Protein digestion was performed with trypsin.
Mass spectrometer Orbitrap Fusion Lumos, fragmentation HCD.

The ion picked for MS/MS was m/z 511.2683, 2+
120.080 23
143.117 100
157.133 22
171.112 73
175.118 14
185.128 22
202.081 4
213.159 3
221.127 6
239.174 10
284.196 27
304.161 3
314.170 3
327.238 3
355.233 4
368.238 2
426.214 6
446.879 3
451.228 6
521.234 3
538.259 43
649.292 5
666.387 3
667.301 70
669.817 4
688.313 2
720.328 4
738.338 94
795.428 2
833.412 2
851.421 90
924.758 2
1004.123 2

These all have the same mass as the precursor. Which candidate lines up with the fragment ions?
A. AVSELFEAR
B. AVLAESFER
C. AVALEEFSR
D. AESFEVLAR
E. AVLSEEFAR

It's B: AVLAESFER. Matched b and y ions stand at 4 for A, 11 for B, 7 for C, 1 for D and 6 for E.

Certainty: near certain, 99%
Labelled peaks: imm(F) (120.08); a2 (143.12); int LA-CO (157.13); b2 (171.11); y1 (175.12); int LA (185.13); int VL (213.16); b3 (284.20); y2 (304.16); int LAE (314.17); a4 (327.24); b4 (355.23); y7++ (426.21); y3 (451.23); y4-NH3 (521.23); y4 (538.26); y5-H2O (649.29); y5 (667.30); y6-H2O (720.33); y6 (738.34); y7-H2O (833.41); y7 (851.42)